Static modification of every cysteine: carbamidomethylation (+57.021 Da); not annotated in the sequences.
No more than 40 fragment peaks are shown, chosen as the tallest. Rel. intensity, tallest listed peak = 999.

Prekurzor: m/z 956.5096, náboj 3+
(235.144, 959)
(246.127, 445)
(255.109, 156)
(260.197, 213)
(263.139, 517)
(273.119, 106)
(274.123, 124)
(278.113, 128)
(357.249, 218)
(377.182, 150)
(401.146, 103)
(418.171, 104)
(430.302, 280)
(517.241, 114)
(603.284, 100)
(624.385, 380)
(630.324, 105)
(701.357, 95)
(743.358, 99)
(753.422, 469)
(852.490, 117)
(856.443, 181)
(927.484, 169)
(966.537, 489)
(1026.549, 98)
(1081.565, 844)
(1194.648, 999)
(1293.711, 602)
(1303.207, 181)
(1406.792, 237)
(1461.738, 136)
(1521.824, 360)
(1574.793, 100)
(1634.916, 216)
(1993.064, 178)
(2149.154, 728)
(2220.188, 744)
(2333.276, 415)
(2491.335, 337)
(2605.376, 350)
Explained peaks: {"260.197": "y2 +LK", "430.302": "y4 +GI", "624.385": "y6 +GH", "753.422": "y7 +E", "852.490": "y8 +V", "966.537": "y9 +N", "1081.565": "y10 +D", "1194.648": "y11 +L", "1293.711": "y12 +V", "1406.792": "y13 +I", "1521.824": "y14 +D", "1634.916": "y15 +L", "1993.064": "y18 +DDK", "2149.154": "y20 +GV", "2220.188": "y21 +A", "2333.276": "y22 +L", "2491.335": "y24 +GT", "2605.376": "y25 +N", "1303.207": "y25++", "263.139": "b2 +VY", "377.182": "b3 +N", "1461.738": "b14", "1574.793": "b15 +I", "517.241": "b5-H2O", "630.324": "b6-H2O", "701.357": "b7-H2O", "235.144": "a2", "255.109": "internal NGT-H2O", "273.119": "internal NGT", "278.113": "internal YN"}
First choice: VYNGTLAGVDDKLDIVLDNVEGHGILK
ID confidence: confident, 99%
Mods: none
Calculated mass: 2866.5076 Da
Precursor error: -0.2 ppm
Share of listed intensity explained: 87%
Bond coverage: 18 of 26
Source protein: Putative Sm-like ribonucleoprotein, core (Modular protein) (NVIE_022540, A0A060HMY4)
Location: 94-120
Measured neutral mass: 2866.507 Da
Order not shown by the fragments: V1-Y2, G4-T5, G8-V9, D10-K12, G22-H23, G24-I25, L26-K27

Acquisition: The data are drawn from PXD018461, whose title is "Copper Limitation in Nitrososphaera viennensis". Sample species: Nitrososphaera viennensis EN76. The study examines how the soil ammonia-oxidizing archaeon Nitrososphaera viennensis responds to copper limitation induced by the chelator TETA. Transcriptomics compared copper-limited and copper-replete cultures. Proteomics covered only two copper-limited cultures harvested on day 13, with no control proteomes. The protein sample was treated with trypsin for digestion. Instrument of acquisition: Q Exactive Plus. The peak lists were processed by MaxQuant, which moves fragments of known charge to their 1+ m/z.